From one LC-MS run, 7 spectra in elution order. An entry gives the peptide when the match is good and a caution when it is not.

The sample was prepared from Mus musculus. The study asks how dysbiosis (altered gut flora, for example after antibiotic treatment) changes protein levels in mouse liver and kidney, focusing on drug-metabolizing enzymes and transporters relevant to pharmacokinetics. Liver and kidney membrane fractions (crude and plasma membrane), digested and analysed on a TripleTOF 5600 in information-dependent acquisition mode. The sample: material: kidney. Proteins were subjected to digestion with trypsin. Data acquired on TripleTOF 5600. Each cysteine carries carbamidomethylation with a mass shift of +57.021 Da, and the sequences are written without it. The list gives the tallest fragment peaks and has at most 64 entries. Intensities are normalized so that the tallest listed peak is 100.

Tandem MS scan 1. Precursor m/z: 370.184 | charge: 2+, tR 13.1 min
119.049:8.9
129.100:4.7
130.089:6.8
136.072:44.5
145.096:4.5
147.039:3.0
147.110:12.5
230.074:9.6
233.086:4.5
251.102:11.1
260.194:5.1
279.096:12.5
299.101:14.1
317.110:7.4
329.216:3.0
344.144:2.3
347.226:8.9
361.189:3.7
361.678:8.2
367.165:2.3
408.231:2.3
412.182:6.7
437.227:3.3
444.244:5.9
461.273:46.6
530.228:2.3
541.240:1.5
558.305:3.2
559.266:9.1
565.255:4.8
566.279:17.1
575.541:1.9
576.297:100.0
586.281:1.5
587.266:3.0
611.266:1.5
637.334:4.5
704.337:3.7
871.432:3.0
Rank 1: unidentified

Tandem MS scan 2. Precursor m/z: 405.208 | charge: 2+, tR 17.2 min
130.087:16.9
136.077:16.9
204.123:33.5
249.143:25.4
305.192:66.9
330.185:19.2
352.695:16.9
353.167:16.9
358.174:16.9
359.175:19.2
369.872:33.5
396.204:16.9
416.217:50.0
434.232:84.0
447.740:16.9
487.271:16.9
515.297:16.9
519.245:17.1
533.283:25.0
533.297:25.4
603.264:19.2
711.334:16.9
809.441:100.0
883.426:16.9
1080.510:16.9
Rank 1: none found

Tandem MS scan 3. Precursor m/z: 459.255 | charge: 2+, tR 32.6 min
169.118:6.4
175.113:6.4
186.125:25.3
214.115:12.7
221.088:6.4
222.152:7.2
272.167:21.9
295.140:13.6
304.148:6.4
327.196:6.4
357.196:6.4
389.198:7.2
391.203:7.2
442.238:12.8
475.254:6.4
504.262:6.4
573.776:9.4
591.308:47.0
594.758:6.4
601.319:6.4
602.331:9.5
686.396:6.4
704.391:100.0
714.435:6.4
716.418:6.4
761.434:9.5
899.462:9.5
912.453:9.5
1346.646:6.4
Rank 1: no reliable match

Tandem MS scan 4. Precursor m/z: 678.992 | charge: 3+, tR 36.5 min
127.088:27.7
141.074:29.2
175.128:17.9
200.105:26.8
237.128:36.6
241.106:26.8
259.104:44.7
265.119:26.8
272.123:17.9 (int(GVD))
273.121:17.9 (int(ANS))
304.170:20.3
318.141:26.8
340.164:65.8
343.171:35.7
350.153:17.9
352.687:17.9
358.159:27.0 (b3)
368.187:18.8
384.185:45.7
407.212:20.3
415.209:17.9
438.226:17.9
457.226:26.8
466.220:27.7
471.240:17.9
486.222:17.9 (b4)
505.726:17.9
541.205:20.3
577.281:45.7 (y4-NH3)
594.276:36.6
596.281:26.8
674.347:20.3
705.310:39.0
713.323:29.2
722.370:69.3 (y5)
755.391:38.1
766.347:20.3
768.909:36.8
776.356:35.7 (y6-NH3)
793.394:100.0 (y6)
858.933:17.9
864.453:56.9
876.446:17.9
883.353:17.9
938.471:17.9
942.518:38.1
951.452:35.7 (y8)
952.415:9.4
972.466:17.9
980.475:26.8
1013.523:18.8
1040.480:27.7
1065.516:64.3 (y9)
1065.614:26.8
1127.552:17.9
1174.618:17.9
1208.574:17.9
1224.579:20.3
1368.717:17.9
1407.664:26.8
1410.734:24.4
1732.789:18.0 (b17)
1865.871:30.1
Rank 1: EEVQAGVDAANSAAQQYQR (highly likely)

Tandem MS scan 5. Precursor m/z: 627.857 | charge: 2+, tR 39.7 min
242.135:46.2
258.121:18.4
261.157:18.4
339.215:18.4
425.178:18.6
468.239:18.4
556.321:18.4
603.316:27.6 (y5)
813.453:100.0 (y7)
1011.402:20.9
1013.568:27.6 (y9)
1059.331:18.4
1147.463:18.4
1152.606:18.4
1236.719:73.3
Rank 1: QLSLPLQEAQK (highly likely)

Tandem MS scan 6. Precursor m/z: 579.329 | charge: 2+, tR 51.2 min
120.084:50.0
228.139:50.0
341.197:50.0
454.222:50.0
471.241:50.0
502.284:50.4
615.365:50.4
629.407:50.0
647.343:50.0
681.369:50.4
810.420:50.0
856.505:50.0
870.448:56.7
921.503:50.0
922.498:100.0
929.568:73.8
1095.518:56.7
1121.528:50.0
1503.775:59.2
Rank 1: no reliable match

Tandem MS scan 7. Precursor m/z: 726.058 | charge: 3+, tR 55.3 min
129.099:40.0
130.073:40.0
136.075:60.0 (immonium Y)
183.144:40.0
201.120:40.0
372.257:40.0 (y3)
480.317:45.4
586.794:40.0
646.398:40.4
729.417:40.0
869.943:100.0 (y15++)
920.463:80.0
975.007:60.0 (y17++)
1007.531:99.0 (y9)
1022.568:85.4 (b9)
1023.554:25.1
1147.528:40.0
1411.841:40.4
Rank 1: VKPIWPIGMFSGYVDNPKK (highly likely)